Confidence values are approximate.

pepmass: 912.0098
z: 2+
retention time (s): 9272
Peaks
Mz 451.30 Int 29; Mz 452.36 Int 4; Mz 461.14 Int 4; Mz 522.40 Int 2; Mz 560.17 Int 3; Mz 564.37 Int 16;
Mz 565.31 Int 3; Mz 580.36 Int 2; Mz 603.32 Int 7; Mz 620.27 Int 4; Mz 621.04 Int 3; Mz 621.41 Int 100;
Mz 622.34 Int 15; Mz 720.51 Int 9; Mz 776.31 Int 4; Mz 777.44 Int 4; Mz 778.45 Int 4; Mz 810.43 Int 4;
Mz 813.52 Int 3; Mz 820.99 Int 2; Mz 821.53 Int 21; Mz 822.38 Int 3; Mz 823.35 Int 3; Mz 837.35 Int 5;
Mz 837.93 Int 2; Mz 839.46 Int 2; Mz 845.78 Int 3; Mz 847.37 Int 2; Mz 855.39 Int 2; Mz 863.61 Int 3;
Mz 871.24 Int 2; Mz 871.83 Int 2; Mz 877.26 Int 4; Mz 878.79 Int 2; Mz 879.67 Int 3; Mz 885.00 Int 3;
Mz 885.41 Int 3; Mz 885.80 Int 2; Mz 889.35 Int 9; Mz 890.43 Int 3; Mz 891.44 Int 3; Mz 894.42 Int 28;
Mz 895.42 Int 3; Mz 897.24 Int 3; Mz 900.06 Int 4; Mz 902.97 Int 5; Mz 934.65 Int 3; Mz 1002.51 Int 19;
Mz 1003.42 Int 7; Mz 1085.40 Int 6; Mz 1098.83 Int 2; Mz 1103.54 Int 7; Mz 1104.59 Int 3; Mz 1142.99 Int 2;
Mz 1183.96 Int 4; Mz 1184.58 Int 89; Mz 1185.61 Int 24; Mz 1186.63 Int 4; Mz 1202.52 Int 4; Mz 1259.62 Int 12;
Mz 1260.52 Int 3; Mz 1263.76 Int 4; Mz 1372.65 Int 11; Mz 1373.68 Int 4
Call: [Acetyl]-M[Oxidation]DGVVTDLITVGLK[TMTpro] (0.99)
Molecular formula: C74[13C]7H140N16[15N]2O26S
Theoretical neutral mass: 1822.0082 Da
Cleavages seen: 9 of 13
Protein match: Polypyrimidine tract-binding protein 3 (PTBP3, O95758)
Position in protein: 1-14
Organism: Homo sapiens
Identified fragments: 621.41 = y3, 1184.58 = b11-H2O, 451.30 = y1, 1185.61 = b11-H2O M+1, 821.53 = y5, 1002.51 = b9, 564.37 = y2, 622.34 = y3 M+1, 1259.62 = b12, 1372.65 = b13, 720.51 = y4, 889.35 = b8, 1003.42 = b9 M+1, 1103.54 = b10, 1373.68 = b13 M+1, 1202.52 = b11, 452.36 = y1 M+1, 461.14 = b4, 1263.76 = y9, 776.31 = b7, 560.17 = b5, 890.43 = b8 M+1, 565.31 = y2 M+1, 822.38 = y5 M+1, 934.65 = y6, 1260.52 = b12 M+1, 1104.59 = b10 M+1

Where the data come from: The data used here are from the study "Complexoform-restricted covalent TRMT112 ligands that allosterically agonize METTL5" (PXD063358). The sample analysed here came from Homo sapiens. Sample conditions: strain: Ramos; material: cells; extract: streptavidin enrichment of probe-labelled proteins (protein-directed ABPP); method: TMT multiplex, MS3, Orbitrap; multiplexed conditions: DMSO or competitors FWG-1A, FWG-1B, FWG-2A, FWG-2B (50 µM, 3 h) followed by alkyne probes FWG-3A, FWG-3B, FWG-4A, FWG-4B (10 µM, 1 h); fraction: 06. The proteins underwent trypsin digestion. Precursors were fragmented using CID. Fragment m/z values are accurate only to about 0.5.